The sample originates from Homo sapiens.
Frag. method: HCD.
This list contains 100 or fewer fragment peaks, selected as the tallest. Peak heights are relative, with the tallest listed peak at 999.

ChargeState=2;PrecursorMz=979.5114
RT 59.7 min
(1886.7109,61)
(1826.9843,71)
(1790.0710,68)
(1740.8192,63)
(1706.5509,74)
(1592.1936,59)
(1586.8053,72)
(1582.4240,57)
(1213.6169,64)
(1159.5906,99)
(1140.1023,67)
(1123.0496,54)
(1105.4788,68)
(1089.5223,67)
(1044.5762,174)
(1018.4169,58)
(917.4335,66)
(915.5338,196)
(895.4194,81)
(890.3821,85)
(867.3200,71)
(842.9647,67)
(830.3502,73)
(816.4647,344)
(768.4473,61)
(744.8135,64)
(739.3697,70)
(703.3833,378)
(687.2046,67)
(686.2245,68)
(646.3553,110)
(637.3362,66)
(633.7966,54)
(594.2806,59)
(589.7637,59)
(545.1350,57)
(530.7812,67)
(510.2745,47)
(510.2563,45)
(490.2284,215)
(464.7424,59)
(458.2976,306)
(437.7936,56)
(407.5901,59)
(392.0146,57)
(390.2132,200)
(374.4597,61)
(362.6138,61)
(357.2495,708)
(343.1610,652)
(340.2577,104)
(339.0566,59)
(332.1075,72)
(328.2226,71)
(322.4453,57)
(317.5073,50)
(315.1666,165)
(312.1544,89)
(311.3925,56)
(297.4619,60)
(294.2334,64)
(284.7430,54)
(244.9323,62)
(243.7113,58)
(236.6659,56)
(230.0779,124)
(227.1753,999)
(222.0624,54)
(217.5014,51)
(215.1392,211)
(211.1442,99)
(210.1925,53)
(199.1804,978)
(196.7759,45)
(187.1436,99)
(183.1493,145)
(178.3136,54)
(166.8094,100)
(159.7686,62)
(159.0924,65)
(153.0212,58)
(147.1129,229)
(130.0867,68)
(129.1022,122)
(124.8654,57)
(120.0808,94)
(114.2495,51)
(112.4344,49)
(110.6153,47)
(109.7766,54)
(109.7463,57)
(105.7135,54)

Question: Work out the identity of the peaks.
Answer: y1-H2O = 129.1022; y1-NH3 = 130.0867; y1 = 147.1129; internal-PL-CO = 183.1493; internal-LT-CO = 187.1436; a2 = 199.1804; internal-PL = 211.1442; internal-LT = 215.1392; b2 = 227.1753; internal-LLT = 328.2226; internal-TDD = 332.1075; b3 = 340.2577; y3 = 357.2495; y4 = 458.2976; y6 = 646.3553; y7 = 703.3833; y8 = 816.4647; y9 = 915.5338; y10 = 1044.5762

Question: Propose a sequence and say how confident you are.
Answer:
- LLLTDDQDEVLGGMTPLK | 99%

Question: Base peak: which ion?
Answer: m/z 227.1753 is assigned as b2, that is, the first 2 residues (LL), charge 1+.

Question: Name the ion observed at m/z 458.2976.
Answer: The peak at m/z 458.2976 belongs to y4, i.e. the last 4 residues (TPLK), charge 1+.

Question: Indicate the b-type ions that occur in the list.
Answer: b2 and b3.